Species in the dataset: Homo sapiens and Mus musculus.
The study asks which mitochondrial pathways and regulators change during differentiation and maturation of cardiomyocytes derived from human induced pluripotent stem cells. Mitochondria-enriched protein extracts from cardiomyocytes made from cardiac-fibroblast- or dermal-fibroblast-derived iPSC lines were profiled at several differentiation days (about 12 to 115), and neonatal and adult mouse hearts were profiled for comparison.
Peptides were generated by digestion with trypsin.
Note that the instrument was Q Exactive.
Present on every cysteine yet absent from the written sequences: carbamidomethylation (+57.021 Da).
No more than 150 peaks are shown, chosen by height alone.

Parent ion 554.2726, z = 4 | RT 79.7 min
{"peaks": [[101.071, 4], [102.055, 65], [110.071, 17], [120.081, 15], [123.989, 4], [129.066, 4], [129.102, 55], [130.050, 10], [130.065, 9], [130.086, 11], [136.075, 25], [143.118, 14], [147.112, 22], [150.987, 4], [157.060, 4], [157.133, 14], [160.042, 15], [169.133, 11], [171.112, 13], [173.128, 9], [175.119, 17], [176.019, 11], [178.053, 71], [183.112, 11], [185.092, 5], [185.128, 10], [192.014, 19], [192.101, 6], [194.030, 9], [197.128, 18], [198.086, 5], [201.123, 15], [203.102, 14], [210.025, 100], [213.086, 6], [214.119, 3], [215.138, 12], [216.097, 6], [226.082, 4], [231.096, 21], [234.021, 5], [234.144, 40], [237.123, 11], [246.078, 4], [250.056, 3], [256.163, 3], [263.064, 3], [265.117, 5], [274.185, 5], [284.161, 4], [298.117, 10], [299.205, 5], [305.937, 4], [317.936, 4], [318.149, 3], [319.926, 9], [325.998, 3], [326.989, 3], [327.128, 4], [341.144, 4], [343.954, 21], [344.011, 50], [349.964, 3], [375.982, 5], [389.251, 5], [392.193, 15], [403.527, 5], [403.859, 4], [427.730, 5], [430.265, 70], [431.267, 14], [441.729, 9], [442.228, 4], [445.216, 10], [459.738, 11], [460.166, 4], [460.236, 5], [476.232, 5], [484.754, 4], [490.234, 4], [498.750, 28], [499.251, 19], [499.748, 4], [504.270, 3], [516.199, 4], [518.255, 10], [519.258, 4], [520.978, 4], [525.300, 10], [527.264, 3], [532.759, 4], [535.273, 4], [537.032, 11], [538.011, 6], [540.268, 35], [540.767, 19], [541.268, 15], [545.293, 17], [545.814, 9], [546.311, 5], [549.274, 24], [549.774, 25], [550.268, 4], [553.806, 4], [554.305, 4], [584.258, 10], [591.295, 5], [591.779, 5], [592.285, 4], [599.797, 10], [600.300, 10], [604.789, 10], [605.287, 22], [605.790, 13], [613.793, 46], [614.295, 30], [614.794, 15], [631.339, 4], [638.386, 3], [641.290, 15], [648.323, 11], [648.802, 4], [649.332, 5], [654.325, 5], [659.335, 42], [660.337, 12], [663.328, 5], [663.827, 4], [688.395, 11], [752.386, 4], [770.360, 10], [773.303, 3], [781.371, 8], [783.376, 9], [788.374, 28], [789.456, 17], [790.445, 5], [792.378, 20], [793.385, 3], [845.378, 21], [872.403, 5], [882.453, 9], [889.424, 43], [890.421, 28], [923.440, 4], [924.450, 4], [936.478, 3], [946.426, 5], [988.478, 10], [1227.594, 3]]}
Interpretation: KAVSMHEVNTEVTENDPVSK
Conf.: 99%
Other contenders: n/a
PTMs: none | Monoisotopic mass: 2213.0634 Da | Intensity explained: 48% | Protein match: Sodium/calcium exchanger 1 (SLC8A1, P32418) | Species: Homo sapiens | Neutral mass: 2213.061 Da | Residues whose order the peaks leave open: K1-V3, S4-E7, P17-V18
Annotation: y1 at 147.112, y2 at 234.144, y4 at 430.265, y5 at 545.293, y6 at 659.335, y7 at 788.374, y8 at 889.424, y8++ at 445.216, y9 at 988.478, b3 at 299.205, b7 at 783.376, b7++ at 392.193, b8 at 882.453, b8++ at 441.729, b9++ at 498.750, b10++ at 549.274, b11++ at 613.793, b12++ at 663.328, b13+++ at 476.232, y1-H2O at 129.102, y1-NH3 at 130.086, y7-H2O at 770.360, y8-NH3 at 872.403, y10-H2O++ at 550.268, b2-NH3 at 183.112, b9-NH3++ at 490.234, b10-H2O++ at 540.268, b11-H2O++ at 604.789, b11-NH3++ at 605.287, b12-H2O++ at 654.325, parent-H2O++++ at 549.774, internal PVS at 284.161, internal VSM at 318.149, internal NDP at 327.128, internal TEND at 460.166, imm(E) at 102.055, imm(H) at 110.071, y4 M+1 at 431.267, b8++ M+1 at 442.228, b9++ M+1 at 499.251, b9++ M+2 at 499.748, b10-H2O++ M+1 at 540.767, b10-H2O++ M+2 at 541.268, b11-NH3++ M+1 at 605.790, b11++ M+1 at 614.295, b11++ M+2 at 614.794, y6 M+1 at 660.337, b12++ M+1 at 663.827, y8 M+1 at 890.421